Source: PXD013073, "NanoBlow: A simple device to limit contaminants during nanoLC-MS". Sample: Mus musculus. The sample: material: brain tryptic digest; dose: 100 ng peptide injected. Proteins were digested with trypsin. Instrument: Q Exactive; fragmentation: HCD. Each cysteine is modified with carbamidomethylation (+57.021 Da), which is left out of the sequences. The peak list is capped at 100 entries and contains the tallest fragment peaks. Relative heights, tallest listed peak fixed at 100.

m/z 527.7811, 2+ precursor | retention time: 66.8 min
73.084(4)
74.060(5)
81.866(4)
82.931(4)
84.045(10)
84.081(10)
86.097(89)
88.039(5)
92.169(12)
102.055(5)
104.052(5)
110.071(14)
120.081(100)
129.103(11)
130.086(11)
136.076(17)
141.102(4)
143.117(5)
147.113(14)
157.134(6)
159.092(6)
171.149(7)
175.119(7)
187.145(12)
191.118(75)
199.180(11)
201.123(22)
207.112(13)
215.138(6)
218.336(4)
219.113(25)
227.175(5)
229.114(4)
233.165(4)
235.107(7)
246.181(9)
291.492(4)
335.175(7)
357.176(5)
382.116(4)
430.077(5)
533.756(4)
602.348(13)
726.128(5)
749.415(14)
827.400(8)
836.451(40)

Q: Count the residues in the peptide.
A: Its length is 9 residues.

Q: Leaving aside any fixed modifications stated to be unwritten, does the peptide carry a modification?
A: The answer is no.

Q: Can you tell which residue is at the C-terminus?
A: K, that is, lysine.

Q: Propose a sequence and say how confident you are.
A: AFSFLNEVK [firm, 99%]

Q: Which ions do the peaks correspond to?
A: imm. E-H2O at 84.05, imm. K-NH3 at 84.08, imm. L/I at 86.10, imm. E at 102.06, imm. F at 120.08, y1-H2O at 129.10, y1-NH3 at 130.09, y1 at 147.11, a2 at 191.12, internal FS-CO at 207.11, b2 at 219.11, internal FS at 235.11, y2 at 246.18, internal LNE at 357.18, y5 at 602.35, y6 at 749.42, y7 at 836.45

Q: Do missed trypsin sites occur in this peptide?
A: It has none.

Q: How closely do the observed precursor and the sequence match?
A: By calculation the m/z is 527.7820, which means an error of -1.8 ppm.

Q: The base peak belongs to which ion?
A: The peak at m/z 120.081 is the ion imm. F, which here means the immonium ion of phenylalanine.

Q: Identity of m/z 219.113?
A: That peak, m/z 219.113, is b2: the first 2 residues (AF), charge 1+.